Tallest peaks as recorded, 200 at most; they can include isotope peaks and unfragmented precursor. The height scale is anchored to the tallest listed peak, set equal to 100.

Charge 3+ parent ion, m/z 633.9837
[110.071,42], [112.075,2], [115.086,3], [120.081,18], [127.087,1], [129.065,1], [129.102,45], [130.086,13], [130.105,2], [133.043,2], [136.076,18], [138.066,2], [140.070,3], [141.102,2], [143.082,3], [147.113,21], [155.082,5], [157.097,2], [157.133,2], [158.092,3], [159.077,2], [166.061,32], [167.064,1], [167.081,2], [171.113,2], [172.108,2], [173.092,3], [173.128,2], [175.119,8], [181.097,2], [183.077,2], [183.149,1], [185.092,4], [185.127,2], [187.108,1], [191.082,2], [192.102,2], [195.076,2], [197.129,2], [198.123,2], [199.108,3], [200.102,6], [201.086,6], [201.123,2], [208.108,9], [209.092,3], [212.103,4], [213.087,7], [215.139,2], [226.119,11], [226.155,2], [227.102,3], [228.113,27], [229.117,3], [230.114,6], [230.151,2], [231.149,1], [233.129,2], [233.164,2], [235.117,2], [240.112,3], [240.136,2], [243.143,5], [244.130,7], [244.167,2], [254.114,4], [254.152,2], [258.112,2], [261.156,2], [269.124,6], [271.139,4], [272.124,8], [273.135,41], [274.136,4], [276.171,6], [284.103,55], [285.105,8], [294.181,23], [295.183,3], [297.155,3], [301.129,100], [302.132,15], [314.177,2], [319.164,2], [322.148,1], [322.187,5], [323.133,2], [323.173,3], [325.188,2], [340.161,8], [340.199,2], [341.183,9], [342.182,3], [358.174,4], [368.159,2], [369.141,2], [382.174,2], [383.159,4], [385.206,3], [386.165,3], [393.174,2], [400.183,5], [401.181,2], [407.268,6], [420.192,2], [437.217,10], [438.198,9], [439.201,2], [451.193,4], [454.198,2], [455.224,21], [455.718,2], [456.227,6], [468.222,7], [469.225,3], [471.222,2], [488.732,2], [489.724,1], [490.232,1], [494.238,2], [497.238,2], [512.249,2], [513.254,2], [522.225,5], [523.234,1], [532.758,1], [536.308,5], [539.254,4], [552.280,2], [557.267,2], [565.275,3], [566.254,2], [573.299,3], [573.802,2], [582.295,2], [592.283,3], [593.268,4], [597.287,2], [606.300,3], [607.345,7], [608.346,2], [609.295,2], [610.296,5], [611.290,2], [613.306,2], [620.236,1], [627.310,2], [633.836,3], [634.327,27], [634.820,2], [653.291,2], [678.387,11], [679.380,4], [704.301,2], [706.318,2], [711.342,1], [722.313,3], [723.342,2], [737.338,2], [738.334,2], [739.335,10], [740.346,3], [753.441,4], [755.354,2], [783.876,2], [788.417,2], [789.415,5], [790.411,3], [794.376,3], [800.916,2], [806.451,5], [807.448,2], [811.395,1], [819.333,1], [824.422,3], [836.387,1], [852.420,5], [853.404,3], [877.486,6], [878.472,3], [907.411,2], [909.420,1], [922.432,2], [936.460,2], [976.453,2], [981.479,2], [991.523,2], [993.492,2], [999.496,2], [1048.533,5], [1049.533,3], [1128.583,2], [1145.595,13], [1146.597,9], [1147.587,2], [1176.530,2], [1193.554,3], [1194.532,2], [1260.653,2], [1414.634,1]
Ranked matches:
* YHPDKNPGNAQAAEIFK (very strong)
Modifications: none
Precursor mass error: +0.9 ppm
Intensity explained: 56%
Matched peaks: b2 301.129, y1-H2O 129.102, immonium H 110.071, a2 273.135, y2 294.181, int. PDKN 455.224, y1 147.113, immonium Y 136.076, immonium F 120.081, b2 isotope 302.132, y11 1145.595, y1-NH3 130.086, y6 678.387, int. PDK 341.183, y11 isotope 1146.597, int. PGNA 340.161, int. AAE 272.124, int. PD 213.087, int. DK 244.130, y5 607.345, int. PGNAQ 468.222, int. NPG 269.124, y3 407.268, int. PDKN isotope 456.227, int. AE 201.086, y2-H2O 276.171, int. AQ 200.102, y8 877.486, int. PG 155.082, y7-NH3 789.415, y7 806.451, y10 1048.533, int. KN 243.143, int. QAAE 400.183, y4 536.308, a2 isotope 274.136, int. PD-CO 185.092, int. PGNAQA 539.254, int. AAE-H2O 254.114, int. DKN 358.174, int. AQA 271.139, int. NP 212.103, y2 isotope 295.183, int. AE-CO 173.092, y11++ 573.299, y10 isotope 1049.533, int. AA-CO 115.086, int. AAEI 385.206, int. AA 143.082, int. PGNAQ isotope 469.225, int. AQ-CO 172.108, y1-H2O isotope 130.105, int. PDKNPG 609.295, y9 991.523, int. KNP 340.199, y11++ isotope 573.802, int. PDKNP 552.280, y11-NH3 1128.583, int. HP 235.117, int. AE-H2O 183.077, y7 isotope 807.448, y5 isotope 608.346, b6 755.354, b6-H2O 737.338, b8 909.420, int. PG-CO 127.087

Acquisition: Sample conditions: run type: standard. The peptide ions were fragmented by HCD. These are synthetic peptides, not a digest.